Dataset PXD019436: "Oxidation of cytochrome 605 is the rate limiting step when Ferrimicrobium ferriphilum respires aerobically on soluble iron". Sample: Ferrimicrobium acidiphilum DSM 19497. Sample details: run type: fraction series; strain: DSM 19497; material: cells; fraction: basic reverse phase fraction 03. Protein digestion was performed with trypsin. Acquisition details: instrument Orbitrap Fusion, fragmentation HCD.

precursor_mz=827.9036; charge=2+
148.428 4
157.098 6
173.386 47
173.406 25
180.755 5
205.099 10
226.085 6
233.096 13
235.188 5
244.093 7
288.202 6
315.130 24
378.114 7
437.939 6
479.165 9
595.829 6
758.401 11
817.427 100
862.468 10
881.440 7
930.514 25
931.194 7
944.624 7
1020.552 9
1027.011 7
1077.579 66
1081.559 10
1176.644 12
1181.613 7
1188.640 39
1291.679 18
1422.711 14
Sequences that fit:
#1 TMMDVFLPAMTELR 99%
Calculated monoisotopic mass: 1653.7929 Da; Precursor error: -0.1 ppm; Share of listed intensity explained: 52%; Bonds covered: 7 of 13; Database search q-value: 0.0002; Organism: Ferrimicrobium acidiphilum; Order not shown by the fragments: T1-M2, P8-E12, L13-R14
Ion assignments: a2 (205.099), b2 (233.096), y2 (288.202), internal MMD (378.114), b4 (479.165), y7 (817.427), y8 (930.514), y9 (1077.579), y10 (1176.644), y11 (1291.679), y12 (1422.711)